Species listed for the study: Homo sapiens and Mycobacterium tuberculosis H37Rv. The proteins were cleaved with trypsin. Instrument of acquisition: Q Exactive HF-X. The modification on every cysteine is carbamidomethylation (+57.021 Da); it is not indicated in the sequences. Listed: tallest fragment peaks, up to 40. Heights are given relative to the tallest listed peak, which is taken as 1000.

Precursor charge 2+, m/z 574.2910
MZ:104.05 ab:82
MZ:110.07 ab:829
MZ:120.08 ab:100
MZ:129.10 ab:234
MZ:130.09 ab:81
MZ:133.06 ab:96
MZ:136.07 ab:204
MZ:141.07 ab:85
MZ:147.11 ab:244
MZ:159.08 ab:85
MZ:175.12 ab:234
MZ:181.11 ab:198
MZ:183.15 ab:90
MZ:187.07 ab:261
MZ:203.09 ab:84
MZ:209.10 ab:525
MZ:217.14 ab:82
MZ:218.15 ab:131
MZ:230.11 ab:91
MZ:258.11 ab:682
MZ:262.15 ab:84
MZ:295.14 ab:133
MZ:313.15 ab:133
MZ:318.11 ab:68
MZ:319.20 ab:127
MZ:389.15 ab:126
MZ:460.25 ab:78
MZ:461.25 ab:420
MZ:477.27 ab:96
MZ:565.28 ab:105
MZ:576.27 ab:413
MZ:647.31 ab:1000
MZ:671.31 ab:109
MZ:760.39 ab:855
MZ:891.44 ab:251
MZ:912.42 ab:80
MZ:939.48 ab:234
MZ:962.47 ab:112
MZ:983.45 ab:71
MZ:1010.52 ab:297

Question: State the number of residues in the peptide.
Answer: It has 11 residues.

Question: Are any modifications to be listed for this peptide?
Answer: No modification to report.

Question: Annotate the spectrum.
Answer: {"y1 +K": 147.11, "y2 +A": 218.15, "y3 +T": 319.20, "y5 +SA": 477.27, "y9": 939.48, "y10 +A": 1010.52, "b2 +HA": 209.10, "b6": 671.31, "y1-H2O": 129.10, "y1-NH3": 130.09, "b9-H2O": 912.42, "b10-H2O": 983.45, "a2": 181.11, "precursor-H2O^2+": 565.28, "Imm-H": 110.07, "Imm-F": 120.08}

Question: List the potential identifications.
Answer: HASDFLSATAK (99%)
Another precursor seems to contribute: ADAMLADAQSR (2+, m/z 574.77): y1 175.12, b2 187.07, b3 258.11, y2 262.15, b4 389.15, y4 461.25, y5 576.27, y6 647.31, y7 760.39, y8 891.44, y9 962.47